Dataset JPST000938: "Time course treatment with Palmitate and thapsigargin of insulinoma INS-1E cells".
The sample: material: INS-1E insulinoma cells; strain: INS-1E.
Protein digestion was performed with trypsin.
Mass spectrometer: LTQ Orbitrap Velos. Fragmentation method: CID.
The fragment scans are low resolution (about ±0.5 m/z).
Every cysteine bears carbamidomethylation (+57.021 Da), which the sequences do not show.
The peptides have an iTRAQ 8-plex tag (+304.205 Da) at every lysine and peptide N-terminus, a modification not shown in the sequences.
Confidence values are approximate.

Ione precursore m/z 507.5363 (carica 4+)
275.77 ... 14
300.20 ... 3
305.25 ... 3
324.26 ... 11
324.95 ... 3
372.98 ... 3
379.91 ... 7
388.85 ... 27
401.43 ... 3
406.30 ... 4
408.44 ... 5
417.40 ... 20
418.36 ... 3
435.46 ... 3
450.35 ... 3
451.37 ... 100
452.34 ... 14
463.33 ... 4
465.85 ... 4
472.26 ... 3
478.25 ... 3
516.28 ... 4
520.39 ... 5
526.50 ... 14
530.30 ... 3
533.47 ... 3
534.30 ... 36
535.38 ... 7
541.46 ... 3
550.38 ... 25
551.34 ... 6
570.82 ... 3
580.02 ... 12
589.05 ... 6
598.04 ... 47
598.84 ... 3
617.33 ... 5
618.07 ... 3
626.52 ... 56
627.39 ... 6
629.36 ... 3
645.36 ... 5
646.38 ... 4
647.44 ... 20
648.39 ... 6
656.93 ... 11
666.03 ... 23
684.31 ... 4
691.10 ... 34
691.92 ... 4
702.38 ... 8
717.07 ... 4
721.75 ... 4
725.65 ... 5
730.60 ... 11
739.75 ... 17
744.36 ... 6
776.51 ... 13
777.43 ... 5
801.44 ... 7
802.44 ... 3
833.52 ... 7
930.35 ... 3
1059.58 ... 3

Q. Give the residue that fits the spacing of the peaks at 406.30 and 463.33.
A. The gap comes to 57.03. The residue that fits is glycine (G), residue mass 57.02.

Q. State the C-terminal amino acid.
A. Lysine (K).

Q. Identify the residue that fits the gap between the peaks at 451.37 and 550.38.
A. The two peaks differ by 99.01; this matches valine (V), residue mass 99.07.

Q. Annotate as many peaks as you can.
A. 451.37 -> y1, 550.38 -> y2, 275.77 -> y2²⁺, 598.04 -> y8²⁺, 626.52 -> y9²⁺, 691.10 -> y10²⁺, 406.30 -> b1, 463.33 -> b2, 534.30 -> b3, 647.44 -> b4, 324.26 -> b4²⁺, 776.51 -> b5, 388.85 -> b5²⁺, 833.52 -> b6, 417.40 -> b6²⁺, 465.85 -> b7²⁺, 1059.58 -> b8, 530.30 -> b8²⁺, 580.02 -> b9²⁺, 666.03 -> b11²⁺, 739.75 -> b12²⁺, 656.93 -> b11-H2O²⁺, 730.60 -> b12-H2O²⁺, 452.34 -> y1+i, 535.38 -> b3+i, 551.34 -> y2+i, 648.39 -> b4+i, 777.43 -> b5+i

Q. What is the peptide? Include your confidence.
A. TGALEGPEVDGFVK
ID confidence: very high

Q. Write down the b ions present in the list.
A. b1, b2, b3, b4, b5, b6, b7, b8, b9, b11 and b12.

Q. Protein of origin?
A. Secretagogin (Scgn, Q6R556, Rattus norvegicus), residues 214 to 227.

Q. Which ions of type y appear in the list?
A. y1, y2, y8, y9 and y10.